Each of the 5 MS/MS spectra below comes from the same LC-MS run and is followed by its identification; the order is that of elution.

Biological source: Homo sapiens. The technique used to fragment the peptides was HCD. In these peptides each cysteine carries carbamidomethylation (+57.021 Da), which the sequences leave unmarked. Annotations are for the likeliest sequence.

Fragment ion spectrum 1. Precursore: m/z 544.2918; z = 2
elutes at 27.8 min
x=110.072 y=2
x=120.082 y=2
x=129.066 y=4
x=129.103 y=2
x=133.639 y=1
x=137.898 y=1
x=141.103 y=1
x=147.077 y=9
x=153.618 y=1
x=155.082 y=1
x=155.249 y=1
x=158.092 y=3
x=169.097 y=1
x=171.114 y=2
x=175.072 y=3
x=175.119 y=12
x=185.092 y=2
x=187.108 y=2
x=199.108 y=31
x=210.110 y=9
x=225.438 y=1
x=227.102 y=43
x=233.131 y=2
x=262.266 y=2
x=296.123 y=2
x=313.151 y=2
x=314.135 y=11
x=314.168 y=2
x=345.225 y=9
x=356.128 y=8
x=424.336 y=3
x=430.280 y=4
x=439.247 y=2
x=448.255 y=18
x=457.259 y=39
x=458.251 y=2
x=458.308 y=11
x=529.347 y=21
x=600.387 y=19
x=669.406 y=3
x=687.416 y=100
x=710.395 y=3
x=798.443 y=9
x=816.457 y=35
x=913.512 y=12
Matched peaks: [(175.119, "y1 +R"), (345.225, "y3 +AV"), (458.308, "y4 +L"), (529.347, "y5 +A"), (600.387, "y6 +A"), (687.416, "y7 +S"), (816.457, "y8 +E"), (913.512, "y9 +P"), (457.259, "y9++"), (175.072, "b2 +SS"), (158.092, "y1-NH3"), (669.406, "y7-H2O"), (798.443, "y8-H2O"), (448.255, "y9-H2O++"), (147.077, "a2"), (171.114, "int(AV)"), (185.092, "int(SP)"), (199.108, "int(PE-CO)"), (227.102, "int(PE)"), (296.123, "int(SPE-H2O)"), (314.135, "int(SPE)")]
Call: SSPESAALAVR (confidence 0.99)

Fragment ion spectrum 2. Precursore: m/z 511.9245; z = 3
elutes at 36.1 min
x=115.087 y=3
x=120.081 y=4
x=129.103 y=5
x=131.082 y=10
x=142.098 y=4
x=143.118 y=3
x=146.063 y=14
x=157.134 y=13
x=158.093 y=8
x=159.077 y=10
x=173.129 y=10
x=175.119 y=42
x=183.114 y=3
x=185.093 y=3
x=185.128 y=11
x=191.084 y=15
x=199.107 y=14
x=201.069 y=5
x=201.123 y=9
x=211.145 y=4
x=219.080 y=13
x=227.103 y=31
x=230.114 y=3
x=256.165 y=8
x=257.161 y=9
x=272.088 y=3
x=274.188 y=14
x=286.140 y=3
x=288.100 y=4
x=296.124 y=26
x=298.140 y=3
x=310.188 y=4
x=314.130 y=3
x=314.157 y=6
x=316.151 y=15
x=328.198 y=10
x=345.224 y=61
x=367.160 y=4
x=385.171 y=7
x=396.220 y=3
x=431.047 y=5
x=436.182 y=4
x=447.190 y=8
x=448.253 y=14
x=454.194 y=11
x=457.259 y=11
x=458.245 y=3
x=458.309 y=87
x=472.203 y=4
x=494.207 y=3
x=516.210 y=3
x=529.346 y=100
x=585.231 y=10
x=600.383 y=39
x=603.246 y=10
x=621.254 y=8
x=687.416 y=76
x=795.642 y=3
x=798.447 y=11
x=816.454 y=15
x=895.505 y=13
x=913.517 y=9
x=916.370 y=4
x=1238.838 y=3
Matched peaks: [(175.119, "y1 +R"), (274.188, "y2 +V"), (345.224, "y3 +A"), (458.309, "y4 +L"), (529.346, "y5 +A"), (600.383, "y6 +A"), (687.416, "y7 +S"), (816.454, "y8 +E"), (913.517, "y9 +P"), (457.259, "y9++"), (219.080, "b2 +MS"), (447.190, "b4 +LD"), (621.254, "b6 +SS"), (158.093, "y1-NH3"), (257.161, "y2-NH3"), (328.198, "y3-NH3"), (798.447, "y8-H2O"), (895.505, "y9-H2O"), (448.253, "y9-H2O++"), (201.069, "b2-H2O"), (314.157, "b3-H2O"), (516.210, "b5-H2O"), (603.246, "b6-H2O"), (916.370, "b9-H2O"), (191.084, "a2"), (131.082, "int(SA-CO)"), (157.134, "int(AL-CO)"), (159.077, "int(SA)"), (173.129, "int(SL-CO)"), (183.114, "int(SL-H2O)"), (185.093, "int(SP)"), (185.128, "int(AL)"), (199.107, "int(PE-CO)"), (201.123, "int(SL)"), (227.103, "int(PE)"), (230.114, "int(SAA)"), (256.165, "int(AAL)"), (298.140, "int(SLD-H2O)"), (316.151, "int(SLD)"), (385.171, "int(PESA)")]
Call: MSLDSSPESAALAVR (confidence 0.99)

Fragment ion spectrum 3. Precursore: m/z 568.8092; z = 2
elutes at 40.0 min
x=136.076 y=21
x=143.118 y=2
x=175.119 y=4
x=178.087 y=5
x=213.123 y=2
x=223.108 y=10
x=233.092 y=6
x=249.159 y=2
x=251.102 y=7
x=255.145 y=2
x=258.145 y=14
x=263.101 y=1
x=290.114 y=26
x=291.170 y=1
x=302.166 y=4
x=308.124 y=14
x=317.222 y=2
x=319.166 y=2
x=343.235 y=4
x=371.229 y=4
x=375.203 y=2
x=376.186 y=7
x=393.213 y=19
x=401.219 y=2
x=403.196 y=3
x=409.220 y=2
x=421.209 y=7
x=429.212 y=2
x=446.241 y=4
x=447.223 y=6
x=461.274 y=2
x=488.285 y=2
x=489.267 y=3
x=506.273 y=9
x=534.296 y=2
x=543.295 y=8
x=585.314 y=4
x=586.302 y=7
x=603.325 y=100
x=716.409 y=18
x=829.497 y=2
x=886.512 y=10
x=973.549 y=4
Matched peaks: [(175.119, "y1 +R"), (409.220, "y3 +SF"), (506.273, "y4 +P"), (603.325, "y5 +P"), (302.166, "y5++"), (716.409, "y6 +I"), (829.497, "y7 +L"), (886.512, "y8 +G"), (973.549, "y9 +S"), (251.102, "b2 +YS"), (308.124, "b3 +G"), (421.209, "b4 +L"), (534.296, "b5 +I"), (585.314, "y5-H2O"), (586.302, "y5-NH3"), (233.092, "b2-H2O"), (290.114, "b3-H2O"), (403.196, "b4-H2O"), (223.108, "a2"), (393.213, "a4"), (258.145, "int(SGL)"), (371.229, "int(SGLI)"), (429.212, "int(PPSF)"), (136.076, "immonium Y")]
Call: YSGLIPPSFR (confidence 0.99)

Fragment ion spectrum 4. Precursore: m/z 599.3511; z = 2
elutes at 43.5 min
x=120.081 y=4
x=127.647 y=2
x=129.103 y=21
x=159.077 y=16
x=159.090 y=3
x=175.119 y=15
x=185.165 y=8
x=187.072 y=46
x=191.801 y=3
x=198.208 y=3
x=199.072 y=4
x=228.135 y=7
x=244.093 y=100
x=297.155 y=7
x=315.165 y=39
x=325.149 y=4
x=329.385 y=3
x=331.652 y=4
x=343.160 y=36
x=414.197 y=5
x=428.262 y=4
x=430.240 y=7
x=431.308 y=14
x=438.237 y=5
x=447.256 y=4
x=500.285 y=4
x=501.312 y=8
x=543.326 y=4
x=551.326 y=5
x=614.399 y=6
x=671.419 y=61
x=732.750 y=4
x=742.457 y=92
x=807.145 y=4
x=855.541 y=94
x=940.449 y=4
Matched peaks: [(175.119, "y1 +R"), (501.312, "y4 +NVL"), (614.399, "y5 +L"), (671.419, "y6 +G"), (742.457, "y7 +A"), (855.541, "y8 +I"), (187.072, "b2 +DA"), (244.093, "b3 +G"), (343.160, "b4 +V"), (325.149, "b4-H2O"), (438.237, "b5-H2O"), (159.077, "a2"), (315.165, "a4"), (228.135, "int(LN)")]
Call: DAGVIAGLNVLR (confidence 0.90)

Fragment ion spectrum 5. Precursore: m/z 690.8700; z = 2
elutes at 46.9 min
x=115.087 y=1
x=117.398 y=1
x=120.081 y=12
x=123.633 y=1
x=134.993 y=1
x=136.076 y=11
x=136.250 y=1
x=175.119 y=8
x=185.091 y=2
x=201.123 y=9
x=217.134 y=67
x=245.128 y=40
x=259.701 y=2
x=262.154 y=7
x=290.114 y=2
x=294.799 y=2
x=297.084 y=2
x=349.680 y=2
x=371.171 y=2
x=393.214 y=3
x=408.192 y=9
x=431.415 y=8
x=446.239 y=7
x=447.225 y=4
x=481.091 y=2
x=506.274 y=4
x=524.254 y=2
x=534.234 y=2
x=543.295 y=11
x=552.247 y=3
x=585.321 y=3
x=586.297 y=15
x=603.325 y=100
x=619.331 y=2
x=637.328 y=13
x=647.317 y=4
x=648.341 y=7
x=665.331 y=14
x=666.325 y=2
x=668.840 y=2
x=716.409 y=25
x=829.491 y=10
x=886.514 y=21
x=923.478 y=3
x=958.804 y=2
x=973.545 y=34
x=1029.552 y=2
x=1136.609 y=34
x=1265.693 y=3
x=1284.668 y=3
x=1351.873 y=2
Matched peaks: [(175.119, "y1 +R"), (506.274, "y4 +PSF"), (603.325, "y5 +P"), (716.409, "y6 +I"), (829.491, "y7 +L"), (886.514, "y8 +G"), (973.545, "y9 +S"), (1136.609, "y10 +Y"), (245.128, "b2 +PF"), (408.192, "b3 +Y"), (552.247, "b5 +SG"), (665.331, "b6 +L"), (586.297, "y5-NH3"), (534.234, "b5-H2O"), (647.317, "b6-H2O"), (217.134, "a2"), (524.254, "a5"), (185.091, "int(PS)"), (120.081, "immonium F"), (136.076, "immonium Y")]
Call: PFYSGLIPPSFR (confidence 0.99)